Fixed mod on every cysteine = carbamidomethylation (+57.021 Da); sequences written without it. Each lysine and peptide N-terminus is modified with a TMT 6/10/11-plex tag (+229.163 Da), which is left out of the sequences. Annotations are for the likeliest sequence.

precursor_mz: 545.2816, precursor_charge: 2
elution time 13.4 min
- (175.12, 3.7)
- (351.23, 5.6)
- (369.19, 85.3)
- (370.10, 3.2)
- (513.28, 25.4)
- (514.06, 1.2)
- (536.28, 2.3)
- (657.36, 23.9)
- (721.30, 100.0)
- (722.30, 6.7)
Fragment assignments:
175.12: y1+
369.19: y3+
721.30: b5+
351.23: y3-H2O+
536.28: precursor-H2O++
370.10: y3+ isotope
722.30: b5+ isotope
ID: AASM[Oxidation]DPPR (0.90)
Elemental formula: C42[13C]4H77N12[15N]O15S; Calculated mass: 1088.5487 Da; Error: -0.1 ppm; Intensity explained: 80%; Backbone bonds with an ion: 2 of 7; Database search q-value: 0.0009; From protein: Inverted formin-2 (INF2, Q27J81); Protein positions: 1002-1009

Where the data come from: This sample is of Homo sapiens origin. Conditions of this sample: fraction: 5. The protease here was trypsin. The instrument was Orbitrap Fusion Lumos, and the fragmentation method was CID. Low-resolution MS/MS; allow 0.5 m/z on fragment masses.